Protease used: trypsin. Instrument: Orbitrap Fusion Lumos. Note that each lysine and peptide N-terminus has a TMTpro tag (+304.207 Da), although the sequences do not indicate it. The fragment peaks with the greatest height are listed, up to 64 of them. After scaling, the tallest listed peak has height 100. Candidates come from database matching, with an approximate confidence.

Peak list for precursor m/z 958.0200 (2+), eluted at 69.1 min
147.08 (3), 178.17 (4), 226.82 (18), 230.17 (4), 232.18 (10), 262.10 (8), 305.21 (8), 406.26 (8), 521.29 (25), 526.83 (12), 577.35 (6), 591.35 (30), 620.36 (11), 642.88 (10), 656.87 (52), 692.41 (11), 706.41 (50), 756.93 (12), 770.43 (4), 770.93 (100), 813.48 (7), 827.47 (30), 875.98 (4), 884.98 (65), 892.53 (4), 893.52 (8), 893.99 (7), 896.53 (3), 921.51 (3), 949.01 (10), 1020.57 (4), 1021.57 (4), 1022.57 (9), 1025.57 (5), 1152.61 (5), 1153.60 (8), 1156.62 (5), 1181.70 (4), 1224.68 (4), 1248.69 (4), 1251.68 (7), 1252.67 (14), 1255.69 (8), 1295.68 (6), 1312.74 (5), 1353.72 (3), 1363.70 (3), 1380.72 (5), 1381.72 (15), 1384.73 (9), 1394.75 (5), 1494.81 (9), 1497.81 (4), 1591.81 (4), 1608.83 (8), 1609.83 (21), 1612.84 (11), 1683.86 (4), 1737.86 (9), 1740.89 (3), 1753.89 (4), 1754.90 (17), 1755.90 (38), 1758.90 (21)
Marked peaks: {"147.08": "y1", "262.10": "y2", "1295.68": "y8", "1394.75": "y9", "406.26": "b1", "521.29": "b2", "620.36": "b3", "1181.70": "b5", "591.35": "b5 2+", "1312.74": "b6", "656.87": "b6 2+", "706.41": "b7 2+", "770.93": "b8 2+", "827.47": "b9 2+", "884.98": "b10 2+", "875.98": "b10-H2O 2+", "949.01": "precursor-H2O 2+", "305.21": "whole tag"}
Rank 1: TDVKEMVELDQ (0.99)
Mods: only the fixed ones | Intensity explained: 52% | Cleavages seen: 9 of 10 | Measured neutral mass: 1914.025 Da | Order taken from the database: K4-E5